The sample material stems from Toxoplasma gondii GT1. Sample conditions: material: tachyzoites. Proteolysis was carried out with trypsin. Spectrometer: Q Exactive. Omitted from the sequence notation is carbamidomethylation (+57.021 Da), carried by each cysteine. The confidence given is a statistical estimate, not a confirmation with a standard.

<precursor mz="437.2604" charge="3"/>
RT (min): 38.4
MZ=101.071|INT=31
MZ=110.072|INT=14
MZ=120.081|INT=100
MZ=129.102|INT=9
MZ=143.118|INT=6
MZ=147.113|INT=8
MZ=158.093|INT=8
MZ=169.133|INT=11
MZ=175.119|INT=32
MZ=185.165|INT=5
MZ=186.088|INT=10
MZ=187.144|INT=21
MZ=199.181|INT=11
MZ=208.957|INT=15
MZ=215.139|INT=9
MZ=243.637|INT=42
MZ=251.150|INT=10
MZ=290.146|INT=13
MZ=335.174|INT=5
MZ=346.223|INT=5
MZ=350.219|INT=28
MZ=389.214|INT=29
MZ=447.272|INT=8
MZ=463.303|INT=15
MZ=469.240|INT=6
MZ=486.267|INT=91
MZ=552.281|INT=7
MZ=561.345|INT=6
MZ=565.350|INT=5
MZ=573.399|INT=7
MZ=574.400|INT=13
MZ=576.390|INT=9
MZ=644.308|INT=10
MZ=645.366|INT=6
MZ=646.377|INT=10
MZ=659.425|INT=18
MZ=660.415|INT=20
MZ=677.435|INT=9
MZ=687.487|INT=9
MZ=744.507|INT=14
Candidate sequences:
* LVHLLTFPVDR (99%)
Modifications: none; Monoisotopic mass: 1308.7554 Da; Precursor error: +3.0 ppm; Protein: Uncharacterized protein (TGGT1_240980, S7URE9); Organism: Toxoplasma gondii; Order taken from the database: L1-H3
Assignments: Imm-H at 110.07, Imm-F at 120.08, y1-NH3 at 158.09, y1 at 175.12, a2 at 185.17, LT-CO internal at 187.14, LT internal at 215.14, y4++ at 243.64, HL internal at 251.15, y2 at 290.15, b3 at 350.22, y3 at 389.21, b4 at 463.30, y4-NH3 at 469.24, y4 at 486.27, b5 at 576.39, b6-H2O at 659.43, b6 at 677.44